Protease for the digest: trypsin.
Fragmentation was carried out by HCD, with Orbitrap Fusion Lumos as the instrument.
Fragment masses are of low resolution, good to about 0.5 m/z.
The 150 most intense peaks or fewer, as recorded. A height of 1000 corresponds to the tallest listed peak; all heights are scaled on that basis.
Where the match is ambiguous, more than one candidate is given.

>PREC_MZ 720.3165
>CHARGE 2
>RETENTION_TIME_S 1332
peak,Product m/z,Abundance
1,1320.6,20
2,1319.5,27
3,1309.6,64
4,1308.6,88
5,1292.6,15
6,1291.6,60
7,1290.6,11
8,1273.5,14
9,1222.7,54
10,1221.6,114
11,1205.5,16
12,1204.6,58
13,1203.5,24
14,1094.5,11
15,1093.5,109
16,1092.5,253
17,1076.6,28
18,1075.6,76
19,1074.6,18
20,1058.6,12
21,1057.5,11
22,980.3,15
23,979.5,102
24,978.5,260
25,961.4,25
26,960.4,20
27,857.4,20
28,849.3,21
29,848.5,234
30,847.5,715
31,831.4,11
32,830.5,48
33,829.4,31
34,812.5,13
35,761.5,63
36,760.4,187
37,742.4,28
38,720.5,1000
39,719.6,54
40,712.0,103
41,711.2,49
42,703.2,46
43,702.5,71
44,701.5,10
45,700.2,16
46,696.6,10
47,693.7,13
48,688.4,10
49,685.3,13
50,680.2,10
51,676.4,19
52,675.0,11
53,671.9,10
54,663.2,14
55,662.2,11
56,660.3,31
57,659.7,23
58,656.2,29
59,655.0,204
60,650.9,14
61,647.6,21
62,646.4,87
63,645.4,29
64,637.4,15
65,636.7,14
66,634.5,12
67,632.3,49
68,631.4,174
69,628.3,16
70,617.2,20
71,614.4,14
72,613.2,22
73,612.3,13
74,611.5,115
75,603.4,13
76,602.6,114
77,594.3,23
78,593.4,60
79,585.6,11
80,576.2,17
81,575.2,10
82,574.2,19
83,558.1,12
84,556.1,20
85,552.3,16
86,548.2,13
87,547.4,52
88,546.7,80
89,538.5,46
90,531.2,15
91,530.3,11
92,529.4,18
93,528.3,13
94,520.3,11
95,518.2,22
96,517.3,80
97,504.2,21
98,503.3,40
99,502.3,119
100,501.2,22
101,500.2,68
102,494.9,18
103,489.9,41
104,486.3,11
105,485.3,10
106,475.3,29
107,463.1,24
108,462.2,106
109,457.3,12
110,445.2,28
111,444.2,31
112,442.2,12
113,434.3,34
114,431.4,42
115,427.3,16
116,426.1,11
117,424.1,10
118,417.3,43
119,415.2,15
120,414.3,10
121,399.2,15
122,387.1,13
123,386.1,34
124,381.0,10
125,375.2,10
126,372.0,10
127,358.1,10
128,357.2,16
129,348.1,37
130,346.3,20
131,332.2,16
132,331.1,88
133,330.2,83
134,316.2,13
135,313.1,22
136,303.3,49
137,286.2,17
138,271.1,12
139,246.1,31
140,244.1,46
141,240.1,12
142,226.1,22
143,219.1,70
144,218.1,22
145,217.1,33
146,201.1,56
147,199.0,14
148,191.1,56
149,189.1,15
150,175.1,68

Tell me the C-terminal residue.
R = arginine.

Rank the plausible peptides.
MSENMSEEAQKR
Reliability: 99%
Alternative assignments: n/a

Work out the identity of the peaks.
y(1) = 175.1, a(2) = 191.1, b(2)-H2O = 201.1, b(2) = 219.1, y(2)-NH3 = 286.2, y(2) = 303.3, b(3)-H2O = 330.2, b(3)-NH3 = 331.1, b(3) = 348.1, y(3) = 431.4, b(4)-H2O = 444.2, b(4) = 462.2, b(4) isotope = 463.1, y(4) = 502.3, y(4) isotope = 503.3, y(9)++ = 546.7, b(5)-NH3 = 576.2, b(5) = 593.4, b(5) isotope = 594.3, y(10)++ = 611.5, y(5) = 631.4, y(5) isotope = 632.3, y(11)++ = 655.0, y(6)-H2O = 742.4, y(6) = 760.4, y(6) isotope = 761.5, y(7)-H2O = 829.4, y(7)-NH3 = 830.5, y(7)-NH3 isotope = 831.4, y(7) = 847.5, y(7) isotope = 848.5, y(8)-H2O = 960.4, y(8)-NH3 = 961.4, y(8) = 978.5, y(8) isotope = 979.5, y(9)-H2O = 1074.6, y(9)-NH3 = 1075.6, y(9)-NH3 isotope = 1076.6, y(9) = 1092.5, y(9) isotope = 1093.5, y(10)-H2O = 1203.5, y(10)-NH3 = 1204.6, y(10)-NH3 isotope = 1205.5, y(10) = 1221.6, y(10) isotope = 1222.7, y(11)-NH3 = 1291.6, y(11)-NH3 isotope = 1292.6, y(11) = 1308.6, y(11) isotope = 1309.6

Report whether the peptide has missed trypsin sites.
1 in total, after K11.

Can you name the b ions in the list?
b2, b3, b4 and b5.

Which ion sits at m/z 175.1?
The peak at m/z 175.1 is y(1): the last residue (R), charge 1+.